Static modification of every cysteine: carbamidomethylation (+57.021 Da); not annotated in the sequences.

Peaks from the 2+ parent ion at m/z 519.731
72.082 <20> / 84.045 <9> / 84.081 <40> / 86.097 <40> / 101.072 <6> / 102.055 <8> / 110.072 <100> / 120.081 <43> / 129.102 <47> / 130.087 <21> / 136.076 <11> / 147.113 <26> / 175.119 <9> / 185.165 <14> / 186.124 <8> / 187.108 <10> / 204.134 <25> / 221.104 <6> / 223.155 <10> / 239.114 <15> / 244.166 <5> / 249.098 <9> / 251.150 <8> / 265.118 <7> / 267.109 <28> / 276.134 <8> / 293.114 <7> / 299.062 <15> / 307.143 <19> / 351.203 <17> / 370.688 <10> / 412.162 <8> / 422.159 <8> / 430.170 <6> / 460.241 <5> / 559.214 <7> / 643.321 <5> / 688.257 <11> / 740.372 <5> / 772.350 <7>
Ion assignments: H immonium 110.072, y1-H2O 129.102, F immonium 120.081, K-NH3 immonium 84.081, b2 267.109, y1 147.113, y2 204.134, y1-NH3 130.087, y3 351.203, a2 239.114, Y immonium 136.076, b5 688.257, y2-NH3 187.108, E-H2O immonium 84.045, b2-H2O 249.098, y2-H2O 186.124, b3-H2O 412.162, E immonium 102.055, y6 772.350, b4 559.214, int. EY 293.114, int. EY-CO 265.118, b3 430.170
Candidate sequences:
1. HEYEEFGK (0.99)
Monoisotopic mass: 1037.4454 Da
Explained intensity: 71%
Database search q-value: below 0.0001
Taxon: Echinococcus multilocularis

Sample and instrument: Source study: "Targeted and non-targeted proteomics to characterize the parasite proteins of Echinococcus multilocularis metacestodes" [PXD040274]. The biological source of the sample is Echinococcus multilocularis. The peptides result from digestion with trypsin. The technique used to fragment the peptides was HCD.